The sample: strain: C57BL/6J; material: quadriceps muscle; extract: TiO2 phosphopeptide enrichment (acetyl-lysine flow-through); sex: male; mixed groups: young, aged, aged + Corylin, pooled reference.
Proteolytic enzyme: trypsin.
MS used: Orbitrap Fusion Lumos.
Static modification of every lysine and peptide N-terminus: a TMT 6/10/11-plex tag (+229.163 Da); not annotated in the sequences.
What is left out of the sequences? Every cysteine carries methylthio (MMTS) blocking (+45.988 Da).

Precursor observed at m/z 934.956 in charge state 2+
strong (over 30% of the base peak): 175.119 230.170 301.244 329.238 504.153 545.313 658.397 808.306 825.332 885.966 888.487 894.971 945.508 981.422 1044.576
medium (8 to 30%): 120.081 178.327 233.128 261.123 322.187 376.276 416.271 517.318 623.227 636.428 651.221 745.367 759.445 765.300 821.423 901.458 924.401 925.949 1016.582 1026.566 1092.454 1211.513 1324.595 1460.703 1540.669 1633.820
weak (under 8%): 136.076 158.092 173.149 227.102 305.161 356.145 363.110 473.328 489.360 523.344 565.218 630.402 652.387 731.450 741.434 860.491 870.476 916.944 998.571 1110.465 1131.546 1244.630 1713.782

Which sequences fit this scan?
VSELTEGVPYY[Phospho]FR
ID confidence: 0.90
Other candidates: VSELTEGVPY[Phospho]YFR (prob. 0.10)

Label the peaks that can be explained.
175.119	y1
322.187	y2
565.218	y3
825.332	y5
924.401	y6
981.422	y7
1110.465	y8
1211.513	y9
1324.595	y10
1540.669	y12
329.238	b1
416.271	b2
545.313	b3
658.397	b4
759.445	b5
888.487	b6
945.508	b7
1044.576	b8
158.092	y1-NH3
305.161	y2-NH3
808.306	y5-NH3
1092.454	y8-H2O
741.434	b5-H2O
870.476	b6-H2O
1026.566	b8-H2O
301.244	a1
517.318	a3
630.402	a4
731.450	a5
860.491	a6
1016.582	a8
885.966	precursor-H3PO4 2+
925.949	precursor-H2O 2+
233.128	PY-CO internal
261.123	PY internal
504.153	PYY[Phospho] internal
651.221	PYY[Phospho]F internal
120.081	imm. F
136.076	imm. Y
230.170	tag ion

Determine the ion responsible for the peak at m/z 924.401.
Ion y6 is the peak at m/z 924.401: the last 6 residues (VPYYFR), charge 1+.

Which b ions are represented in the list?
b1, b2, b3, b4, b5, b6, b7 and b8.

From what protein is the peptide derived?
Titin (Ttn, A2ASS6), residues 30298 to 30310.